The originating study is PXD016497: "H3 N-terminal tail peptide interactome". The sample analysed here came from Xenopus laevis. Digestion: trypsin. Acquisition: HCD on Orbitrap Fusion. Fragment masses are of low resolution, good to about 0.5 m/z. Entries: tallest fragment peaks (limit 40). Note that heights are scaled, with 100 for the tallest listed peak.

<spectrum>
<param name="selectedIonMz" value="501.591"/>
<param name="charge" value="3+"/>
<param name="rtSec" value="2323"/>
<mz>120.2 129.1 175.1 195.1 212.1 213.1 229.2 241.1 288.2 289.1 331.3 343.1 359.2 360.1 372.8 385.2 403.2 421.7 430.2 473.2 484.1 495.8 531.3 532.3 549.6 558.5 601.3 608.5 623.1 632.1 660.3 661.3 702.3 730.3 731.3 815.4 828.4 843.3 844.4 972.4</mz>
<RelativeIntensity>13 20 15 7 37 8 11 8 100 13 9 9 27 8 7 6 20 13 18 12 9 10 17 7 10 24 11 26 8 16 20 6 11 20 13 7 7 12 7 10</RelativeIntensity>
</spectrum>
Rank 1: (pyro)-QEFGREIEKDIR
Conf.: 99%
Modified residues: cyclisation to pyroglutamate on the N-terminus; Molecular formula: C65H103N19O22; Monoisotopic mass: 1501.7525 Da; Cleavages seen: 9 of 11; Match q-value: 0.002; Observed mass: 1501.751 Da; Order taken from the database: Q1-E2, G4-R5
Fragment matches: 120.2 -> imm(F), 175.1 -> y1, 241.1 -> b2, 288.2 -> y2, 372.8 -> y9^3, 385.2 -> y3-H2O, 403.2 -> y3, 495.8 -> parent-H2O^3, 531.3 -> y4, 532.3 -> y4+i, 558.5 -> y9^2, 601.3 -> b5, 608.5 -> b10^2, 632.1 -> y10^2, 660.3 -> y5, 661.3 -> y5+i, 730.3 -> b6, 815.4 -> a7, 843.3 -> b7, 844.4 -> b7+i, 972.4 -> b8